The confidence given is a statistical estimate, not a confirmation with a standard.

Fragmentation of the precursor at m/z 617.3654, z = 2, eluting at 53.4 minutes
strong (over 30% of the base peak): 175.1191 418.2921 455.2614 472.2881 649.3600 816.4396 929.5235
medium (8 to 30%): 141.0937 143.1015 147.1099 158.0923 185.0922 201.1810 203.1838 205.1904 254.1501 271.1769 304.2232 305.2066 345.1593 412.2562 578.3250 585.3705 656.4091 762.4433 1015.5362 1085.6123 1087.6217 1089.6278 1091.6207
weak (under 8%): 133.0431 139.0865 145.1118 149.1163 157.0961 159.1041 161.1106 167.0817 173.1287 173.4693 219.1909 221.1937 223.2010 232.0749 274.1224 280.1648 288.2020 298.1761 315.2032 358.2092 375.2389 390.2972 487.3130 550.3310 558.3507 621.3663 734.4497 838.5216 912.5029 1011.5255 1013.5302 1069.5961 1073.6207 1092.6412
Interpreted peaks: 133.0431 C(cam) immonium | 157.0961 internal PS-CO | 158.0923 y1-NH3 | 167.0817 internal PS-H2O | 175.1191 y1 | 185.0922 internal PS | 232.0749 internal C[Carbamidomethyl]A | 271.1769 y2-NH3 | 280.1648 internal IPS-H2O | 288.2020 y2 | 298.1761 internal IPS | 345.1593 internal C[Carbamidomethyl]AI | 358.2092 y3-NH3 | 375.2389 y3 | 390.2972 a1 | 418.2921 b1 | 455.2614 y4-NH3 | 472.2881 y4 | 550.3310 a2 | 578.3250 b2 | 585.3705 y5 | 621.3663 a3 | 649.3600 b3 | 656.4091 y6 | 734.4497 a4 | 762.4433 b4 | 816.4396 y7
Assignment: [iTRAQ8plex]-LC[Carbamidomethyl]AIPSLR (very high, 99%)
Modifications: an iTRAQ 8-plex tag on the N-terminus and carbamidomethylation on C2; Molecular formula: C47[13C]7H96N15[15N]O14S; Precursor mass error: -4.5 ppm; Explained intensity: 55%; Bonds covered: 7 of 7; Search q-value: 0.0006; Order not shown by the fragments: none

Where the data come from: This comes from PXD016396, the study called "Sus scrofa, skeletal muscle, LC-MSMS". Sample from Sus scrofa domesticus. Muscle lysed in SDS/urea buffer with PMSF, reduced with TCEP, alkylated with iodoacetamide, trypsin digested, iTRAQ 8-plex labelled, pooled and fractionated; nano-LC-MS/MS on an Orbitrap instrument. Sample conditions: run type: fraction series; strain: Duroc x Landrace x Large White crossbred; material: longissimus dorsi skeletal muscle; multiplexed diets: control (1.31% lysine), lysine deficiency (0.83% lysine), lysine rescue, pooled reference; fraction: 14. Enzymatic digestion was performed using trypsin. The instrument was Orbitrap Fusion, and the fragmentation method was HCD.